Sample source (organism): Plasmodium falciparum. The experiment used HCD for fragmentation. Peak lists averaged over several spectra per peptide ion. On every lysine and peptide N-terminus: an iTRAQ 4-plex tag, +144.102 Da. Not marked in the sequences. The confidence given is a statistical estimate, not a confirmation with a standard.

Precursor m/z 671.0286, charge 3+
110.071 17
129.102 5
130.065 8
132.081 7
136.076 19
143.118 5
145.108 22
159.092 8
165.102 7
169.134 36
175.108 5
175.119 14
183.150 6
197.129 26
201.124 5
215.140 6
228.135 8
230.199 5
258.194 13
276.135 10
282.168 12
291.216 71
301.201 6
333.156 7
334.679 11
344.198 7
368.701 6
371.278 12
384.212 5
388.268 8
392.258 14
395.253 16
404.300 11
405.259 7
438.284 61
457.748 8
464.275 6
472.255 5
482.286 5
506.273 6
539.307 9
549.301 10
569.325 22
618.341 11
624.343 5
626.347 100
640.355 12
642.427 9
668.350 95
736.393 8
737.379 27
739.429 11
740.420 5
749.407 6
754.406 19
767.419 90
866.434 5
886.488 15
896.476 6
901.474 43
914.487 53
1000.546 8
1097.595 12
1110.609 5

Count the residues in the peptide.
Residues: 15.

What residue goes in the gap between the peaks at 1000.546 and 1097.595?
The gap amounts to 97.049; the matching residue is proline (P) at residue mass 97.053.

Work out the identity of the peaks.
- 291.216: y1 +K
- 438.284: y2 +F
- 569.325: y3 +M
- 626.347: y4 +G
- 754.406: y5 +Q
- 901.474: y6 +F
- 1000.546: y7 +V
- 1097.595: y8 +P
- 549.301: y8 2+
- 282.168: b1 +H
- 395.253: b2 +I
- 482.286: b3 +S
- 539.307: b4 +G
- 668.350: b5 +E
- 334.679: b5 2+
- 767.419: b6 +V
- 384.212: b6 2+
- 914.487: b7 +F
- 457.748: b7 2+
- 506.273: b8 2+ +P
- 1110.609: b9 +V
- 737.379: y5-NH3
- 464.275: b3-H2O
- 749.407: b6-H2O
- 896.476: b7-H2O
- 640.355: a5
- 739.429: a6
- 886.488: a7
- 169.134: internal-PV-CO
- 197.129: internal-PV
- 201.124: internal-IS
- 276.135: internal-FQ
- 333.156: internal-FQG
- 344.198: internal-VFP
- 472.255: internal-PVFQ
- 110.071: immonium H
- 145.108: whole tag
- 740.420: a6 13C

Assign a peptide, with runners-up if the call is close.
- HISGEVFPVFQGMFK 99%

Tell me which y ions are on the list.
y1, y2, y3, y4, y5, y6, y7 and y8.